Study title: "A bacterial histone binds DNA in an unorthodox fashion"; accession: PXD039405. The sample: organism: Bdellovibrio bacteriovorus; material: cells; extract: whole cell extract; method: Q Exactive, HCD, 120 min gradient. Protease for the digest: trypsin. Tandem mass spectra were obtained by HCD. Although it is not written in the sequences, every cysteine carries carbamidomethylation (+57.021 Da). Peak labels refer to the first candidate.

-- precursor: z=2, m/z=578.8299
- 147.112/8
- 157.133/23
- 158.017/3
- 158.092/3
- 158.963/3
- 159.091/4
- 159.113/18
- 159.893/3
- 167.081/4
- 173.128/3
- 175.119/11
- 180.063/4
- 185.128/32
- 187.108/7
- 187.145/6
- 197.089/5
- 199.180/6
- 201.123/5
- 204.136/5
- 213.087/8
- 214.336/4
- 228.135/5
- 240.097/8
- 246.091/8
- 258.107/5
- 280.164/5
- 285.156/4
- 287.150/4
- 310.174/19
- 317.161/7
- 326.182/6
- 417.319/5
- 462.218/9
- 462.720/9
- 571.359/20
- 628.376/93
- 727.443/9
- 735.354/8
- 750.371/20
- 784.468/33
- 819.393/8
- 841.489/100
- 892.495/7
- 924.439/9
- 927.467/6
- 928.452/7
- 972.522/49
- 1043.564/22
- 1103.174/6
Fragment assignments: 157.133 -> a2; 158.092 -> y1-NH3; 173.128 -> internal TV-CO; 175.119 -> y1; 185.128 -> b2; 201.123 -> internal TV; 246.091 -> internal MGG; 571.359 -> y5; 628.376 -> y6; 727.443 -> y7; 784.468 -> y8; 841.489 -> y9; 972.522 -> y10; 1043.564 -> y11
Proposed sequence: IAMGGVGPTVVR (99%)
Modifications: none
Calculated monoisotopic mass: 1155.6434 Da
Precursor mass error: +1.6 ppm
Explained intensity: 63%
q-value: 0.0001
Source protein: Xanthine dehydrogenase (B9G79_06140, A0A1Z3N6T0)
Neutral mass: 1155.645 Da
Stretches of unproven order: P8-V11